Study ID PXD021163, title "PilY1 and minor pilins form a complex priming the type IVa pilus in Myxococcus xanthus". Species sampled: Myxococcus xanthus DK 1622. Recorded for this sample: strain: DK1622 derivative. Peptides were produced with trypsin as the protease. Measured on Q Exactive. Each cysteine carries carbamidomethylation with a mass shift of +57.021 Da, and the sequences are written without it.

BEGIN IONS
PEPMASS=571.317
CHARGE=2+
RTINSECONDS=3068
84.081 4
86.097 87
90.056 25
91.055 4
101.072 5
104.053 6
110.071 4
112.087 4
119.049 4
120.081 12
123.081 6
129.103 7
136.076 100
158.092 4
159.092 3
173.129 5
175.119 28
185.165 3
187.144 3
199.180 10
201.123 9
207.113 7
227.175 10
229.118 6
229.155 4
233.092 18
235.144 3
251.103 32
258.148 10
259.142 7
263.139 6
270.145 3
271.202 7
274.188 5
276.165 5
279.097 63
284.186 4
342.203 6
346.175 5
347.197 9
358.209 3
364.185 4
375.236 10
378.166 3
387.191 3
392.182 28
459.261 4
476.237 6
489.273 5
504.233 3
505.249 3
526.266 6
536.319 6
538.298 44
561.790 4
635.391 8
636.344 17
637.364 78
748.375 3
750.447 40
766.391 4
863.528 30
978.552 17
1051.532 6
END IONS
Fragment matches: 136.076 imm. Y; 86.097 imm. L/I; 637.364 y5; 279.097 b2; 538.298 y4; 750.447 y6; 251.103 a2; 863.528 y7; 392.182 b3; 175.119 y1; 978.552 y8; 199.180 internal-LL-CO; 375.236 y3; 227.175 internal-LL; 201.123 internal-VT; 259.142 y2-NH3; 229.118 internal-DL; 263.139 internal-VY; 342.203 internal-DLL; 276.165 y2; 173.129 internal-VT-CO; 112.087 imm. R-NH3; 364.185 a3; 158.092 y1-NH3; 358.209 y3-NH3; 235.144 internal-VY-CO
Assignment: YDLLVYVTR (prob. 99%)
Molecular formula: C54H84N12O15; Calculated mass: 1140.6179 Da; Backbone bonds with an ion: 8 of 8; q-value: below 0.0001; From protein: Methyl-accepting chemotaxis protein (MCP) signaling domain (MXAN_3453, Q1D6S3); Protein positions: 208-216; Protein's organism: Myxococcus xanthus; Measured neutral mass: 1140.619 Da